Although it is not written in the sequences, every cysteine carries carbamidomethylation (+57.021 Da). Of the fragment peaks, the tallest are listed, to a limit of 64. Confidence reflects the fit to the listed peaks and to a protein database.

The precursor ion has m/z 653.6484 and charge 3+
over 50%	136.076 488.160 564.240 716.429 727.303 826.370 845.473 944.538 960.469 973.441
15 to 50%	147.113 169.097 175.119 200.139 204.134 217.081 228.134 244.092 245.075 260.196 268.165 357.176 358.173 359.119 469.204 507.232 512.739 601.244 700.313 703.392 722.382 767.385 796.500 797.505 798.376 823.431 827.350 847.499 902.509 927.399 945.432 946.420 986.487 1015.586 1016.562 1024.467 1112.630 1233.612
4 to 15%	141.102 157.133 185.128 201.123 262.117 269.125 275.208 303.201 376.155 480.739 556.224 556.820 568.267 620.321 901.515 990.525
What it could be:
#1 ERYDYVFYTGNTFVGK (99%)
PTMs: none
Elemental formula: C92H127N21O27
Theoretical neutral mass: 1957.9210 Da
Explained intensity: 35%
Bond coverage: 9 of 15
Peaks accounted for: 727.303 b5 | 826.370 b6 | 564.240 b4 | 136.076 imm. Y | 973.441 b7 | 823.431 y8 | 798.376 a6 | 722.382 y7 | 147.113 y1 | 469.204 int FYTG | 986.487 y9 | 204.134 y2 | 269.125 b2-NH3 | 303.201 y3

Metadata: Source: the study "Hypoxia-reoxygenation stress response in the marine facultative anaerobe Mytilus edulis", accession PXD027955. Organism of origin: Mytilus edulis. Experimental condition: material: digestive gland mitochondria; extract: phosphoprotein enrichment; treatment: hypoxia-reoxygenation (10 min anoxia, 15 min reoxygenation). Proteolysis was carried out with trypsin. Instrument: Q Exactive.